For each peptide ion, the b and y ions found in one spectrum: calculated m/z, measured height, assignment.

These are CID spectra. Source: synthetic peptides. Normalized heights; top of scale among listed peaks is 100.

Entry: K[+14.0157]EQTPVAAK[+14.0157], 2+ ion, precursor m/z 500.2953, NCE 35
(161.128, 33) y1
(201.639, 4) y4^2+
(232.166, 27) y2
(250.166, 7) y5^2+
(251.137, 2) b4^2+
(272.160, 37) b2
(299.663, 8) b5^2+
(300.689, 4) y6^2+
(303.203, 44) y3
(349.198, 3) b6^2+
(364.719, 20) y7^2+
(384.716, 15) b7^2+
(400.219, 12) b3
(402.271, 9) y4
(420.235, 7) b8^2+
(429.240, 12) y8^2+
(598.320, 13) b5
(600.372, 43) y6
(697.388, 58) b6
(728.430, 85) y7
(768.425, 33) b7
(839.462, 96) b8
(857.473, 100) y8

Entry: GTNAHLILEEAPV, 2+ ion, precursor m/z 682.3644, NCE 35
(215.139, 30) y2
(286.176, 6) y3
(415.219, 3) y4
(539.780, 2) b10^2+
(544.261, 7) y5
(575.299, 8) b11^2+
(594.299, 2) b6
(623.825, 13) b12^2+
(653.854, 2) y12^2+
(657.345, 8) y6
(707.383, 9) b7
(820.468, 15) b8
(949.510, 13) b9
(1078.553, 16) b10
(1149.590, 100) b11

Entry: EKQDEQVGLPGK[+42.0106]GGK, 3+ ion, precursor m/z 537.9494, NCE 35
(258.145, 1) b2
(261.156, 3) y3
(293.171, 46) y6^2+
(349.713, 4) y7^2+
(378.224, 5) y8^2+
(379.669, 2) b6^2+
(427.758, 4) y9^2+
(429.204, 11) b7^2+
(431.261, 2) y4
(457.714, 7) b8^2+
(488.283, 6) y5
(491.788, 4) y10^2+
(501.230, 3) b4
(514.256, 78) b9^2+
(562.783, 2) b10^2+
(585.336, 100) y6
(630.273, 1) b5
(676.346, 3) b12^2+
(698.420, 5) y7
(704.857, 1) b13^2+
(755.441, 23) y8
(758.332, 3) b6
(854.509, 2) y9
(857.400, 3) b7
(914.421, 4) b8
(1027.505, 11) b9